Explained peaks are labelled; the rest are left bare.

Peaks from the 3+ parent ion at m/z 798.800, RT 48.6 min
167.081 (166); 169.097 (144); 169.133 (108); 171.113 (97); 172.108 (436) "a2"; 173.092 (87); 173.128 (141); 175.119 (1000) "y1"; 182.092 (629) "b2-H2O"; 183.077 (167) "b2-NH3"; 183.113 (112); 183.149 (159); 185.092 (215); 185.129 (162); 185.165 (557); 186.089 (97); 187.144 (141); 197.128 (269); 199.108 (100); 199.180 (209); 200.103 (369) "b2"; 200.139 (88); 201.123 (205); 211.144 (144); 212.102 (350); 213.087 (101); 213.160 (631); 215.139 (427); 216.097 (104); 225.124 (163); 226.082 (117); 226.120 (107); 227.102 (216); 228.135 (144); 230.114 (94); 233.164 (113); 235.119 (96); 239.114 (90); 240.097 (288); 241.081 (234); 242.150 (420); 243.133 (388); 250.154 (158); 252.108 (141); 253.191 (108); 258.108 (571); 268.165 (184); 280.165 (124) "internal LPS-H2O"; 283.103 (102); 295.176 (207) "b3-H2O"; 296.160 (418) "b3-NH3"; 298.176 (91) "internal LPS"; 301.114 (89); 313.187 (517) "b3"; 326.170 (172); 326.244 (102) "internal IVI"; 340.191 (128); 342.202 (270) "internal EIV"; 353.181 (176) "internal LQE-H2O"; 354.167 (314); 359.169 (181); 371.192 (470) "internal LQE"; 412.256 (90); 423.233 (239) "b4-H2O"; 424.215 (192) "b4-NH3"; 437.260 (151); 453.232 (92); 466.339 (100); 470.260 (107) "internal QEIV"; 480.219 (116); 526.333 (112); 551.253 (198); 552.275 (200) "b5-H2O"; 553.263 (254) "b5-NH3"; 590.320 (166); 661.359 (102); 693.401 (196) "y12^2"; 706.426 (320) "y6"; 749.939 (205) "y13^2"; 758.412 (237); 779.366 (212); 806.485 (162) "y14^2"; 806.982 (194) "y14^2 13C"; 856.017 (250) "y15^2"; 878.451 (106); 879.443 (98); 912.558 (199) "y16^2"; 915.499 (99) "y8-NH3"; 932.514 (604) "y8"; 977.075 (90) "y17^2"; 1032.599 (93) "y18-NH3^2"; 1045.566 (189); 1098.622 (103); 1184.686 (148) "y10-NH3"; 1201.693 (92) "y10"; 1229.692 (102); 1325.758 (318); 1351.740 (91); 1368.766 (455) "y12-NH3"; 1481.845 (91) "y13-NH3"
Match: QALQEIVILPSLRPELFTGLR isolated at M+1
Certainty: good
Also possible: none in contention
PTMs: none
Chemical formula: C110H185N29O30
Calculated mass: 2392.3842 Da
Share of listed intensity explained: 43%
Backbone bonds with an ion: 12 of 20
Taxon: Homo sapiens

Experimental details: Taxon: Homo sapiens. The sample: material: urinary exosomes. The peptides result from digestion with trypsin. Tandem mass spectra were obtained by HCD.